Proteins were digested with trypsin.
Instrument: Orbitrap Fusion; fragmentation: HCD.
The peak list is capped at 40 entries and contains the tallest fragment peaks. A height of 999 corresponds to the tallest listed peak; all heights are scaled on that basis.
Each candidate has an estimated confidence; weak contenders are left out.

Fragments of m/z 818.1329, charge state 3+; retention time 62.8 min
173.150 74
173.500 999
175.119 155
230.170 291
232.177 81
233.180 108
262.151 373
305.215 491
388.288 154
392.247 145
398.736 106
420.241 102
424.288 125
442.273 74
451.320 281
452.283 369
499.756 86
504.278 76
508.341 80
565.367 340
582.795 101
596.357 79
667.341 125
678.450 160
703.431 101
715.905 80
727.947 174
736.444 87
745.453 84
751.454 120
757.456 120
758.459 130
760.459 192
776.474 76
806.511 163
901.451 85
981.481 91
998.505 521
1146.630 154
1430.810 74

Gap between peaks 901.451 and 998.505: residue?
The distance between the peaks is 97.054, which fits the residue mass of proline (P), 97.053.

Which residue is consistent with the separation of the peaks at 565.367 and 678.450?
A residue mass of 113.084, that of leucine or isoleucine (L/I), matches the observed gap of 113.083.

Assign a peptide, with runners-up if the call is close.
(+304.21)-FIIQSEK(+304.21)PPHYLESR
Probability: 99%

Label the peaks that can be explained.
y1 (175.119), y2 (262.151), intact tag (305.215), a1 (424.288), b1 (452.283), y8^2+ (499.756), y4 (504.278), b2 (565.367), y5 (667.341), b3 (678.450), y9^2+ (715.905), b7^2+ (727.947), b8^2+ (776.474), b4 (806.511), y7 (901.451), y8-NH3 (981.481), y8 (998.505), y9 (1430.810)